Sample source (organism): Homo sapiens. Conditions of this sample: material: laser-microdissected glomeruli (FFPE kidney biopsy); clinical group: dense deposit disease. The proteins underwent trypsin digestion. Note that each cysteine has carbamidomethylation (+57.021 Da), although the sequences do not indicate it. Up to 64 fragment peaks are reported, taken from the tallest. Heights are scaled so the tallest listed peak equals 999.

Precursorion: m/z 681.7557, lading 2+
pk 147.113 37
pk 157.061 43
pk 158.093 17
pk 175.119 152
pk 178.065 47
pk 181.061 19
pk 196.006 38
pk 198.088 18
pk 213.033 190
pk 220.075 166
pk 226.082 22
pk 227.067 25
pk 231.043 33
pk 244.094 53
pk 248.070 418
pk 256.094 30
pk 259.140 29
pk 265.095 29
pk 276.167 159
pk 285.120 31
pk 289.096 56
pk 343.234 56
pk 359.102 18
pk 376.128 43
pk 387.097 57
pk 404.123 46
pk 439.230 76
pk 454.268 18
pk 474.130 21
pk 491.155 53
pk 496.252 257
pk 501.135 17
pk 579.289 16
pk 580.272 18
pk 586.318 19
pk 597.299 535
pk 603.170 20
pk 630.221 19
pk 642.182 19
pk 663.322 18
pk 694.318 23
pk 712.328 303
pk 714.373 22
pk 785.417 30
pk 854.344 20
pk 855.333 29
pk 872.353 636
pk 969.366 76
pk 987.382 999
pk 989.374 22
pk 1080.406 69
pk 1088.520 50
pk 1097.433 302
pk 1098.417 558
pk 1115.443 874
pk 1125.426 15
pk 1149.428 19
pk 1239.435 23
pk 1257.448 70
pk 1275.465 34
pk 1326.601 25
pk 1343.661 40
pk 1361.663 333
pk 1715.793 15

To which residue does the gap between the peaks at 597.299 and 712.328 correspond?
The two peaks differ by 115.029; this matches aspartate (D), residue mass 115.027.

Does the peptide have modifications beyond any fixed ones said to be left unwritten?
No, none to report.

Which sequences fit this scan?
#1 SCQDCDTGYTR: near certain

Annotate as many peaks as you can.
mz,ion
158.09,y1-NH3
175.12,y1
220.08,a2
244.09,int(QD)
248.07,b2
259.14,y2-NH3
276.17,y2
289.10,int(CQ)
359.10,b3-NH3
376.13,b3
404.12,int(CQD)
439.23,y3
474.13,b4-NH3
491.16,b4
496.25,y4
579.29,y5-H2O
580.27,y5-NH3
597.30,y5
694.32,y6-H2O
712.33,y6
854.34,y7-H2O
855.33,y7-NH3
872.35,y7
969.37,y8-H2O
987.38,y8
1097.43,y9-H2O
1098.42,y9-NH3
1115.44,y9
1275.47,y10

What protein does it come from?
Basement membrane-specific heparan sulfate proteoglycan core protein (HSPG2, P98160), residues 1136 to 1146.

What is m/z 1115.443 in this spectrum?
Peak at m/z 1115.443, assigned y9: the last 9 residues (QDCDTGYTR), charge 1+.